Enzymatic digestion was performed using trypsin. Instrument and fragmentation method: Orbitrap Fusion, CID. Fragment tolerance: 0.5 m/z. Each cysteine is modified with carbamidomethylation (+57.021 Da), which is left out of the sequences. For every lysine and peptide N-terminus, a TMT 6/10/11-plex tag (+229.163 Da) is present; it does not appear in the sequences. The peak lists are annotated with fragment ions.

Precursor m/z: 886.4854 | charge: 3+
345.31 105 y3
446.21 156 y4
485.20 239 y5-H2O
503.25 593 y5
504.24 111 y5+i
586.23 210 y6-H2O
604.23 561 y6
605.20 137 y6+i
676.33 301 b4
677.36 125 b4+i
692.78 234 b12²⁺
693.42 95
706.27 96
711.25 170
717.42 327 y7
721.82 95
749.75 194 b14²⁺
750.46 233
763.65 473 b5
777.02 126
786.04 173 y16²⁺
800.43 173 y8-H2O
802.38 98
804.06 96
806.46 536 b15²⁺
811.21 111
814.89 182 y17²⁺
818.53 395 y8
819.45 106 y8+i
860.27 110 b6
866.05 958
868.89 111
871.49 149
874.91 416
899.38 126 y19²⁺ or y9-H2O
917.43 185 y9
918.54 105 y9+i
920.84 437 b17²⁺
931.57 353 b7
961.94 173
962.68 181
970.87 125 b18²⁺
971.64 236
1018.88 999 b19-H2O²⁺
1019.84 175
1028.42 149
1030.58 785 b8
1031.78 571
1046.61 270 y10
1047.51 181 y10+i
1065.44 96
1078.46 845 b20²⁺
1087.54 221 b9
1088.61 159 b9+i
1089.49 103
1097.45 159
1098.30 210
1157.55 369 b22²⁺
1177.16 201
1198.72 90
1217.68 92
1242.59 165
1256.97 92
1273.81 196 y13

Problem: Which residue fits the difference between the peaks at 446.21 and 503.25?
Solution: They sit 57.04 apart, and that matches glycine (G) (residue mass 57.02).

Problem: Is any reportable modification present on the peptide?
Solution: No reportable modification.

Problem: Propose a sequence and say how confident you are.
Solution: {"MTTISPAVGPEAGGLEVTLTGTGLR": "near certain, 99%"}

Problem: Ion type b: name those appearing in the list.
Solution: b4, b5, b6, b7, b8, b9, b12, b14, b15, b17, b18, b20 and b22.

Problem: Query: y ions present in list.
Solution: y3, y4, y5, y6, y7, y8, y9, y10, y13, y16 and y17.

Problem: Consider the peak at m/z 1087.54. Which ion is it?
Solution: At m/z 1087.54 the ion is b9, which denotes the first 9 residues (MTTISPAVG), charge 1+.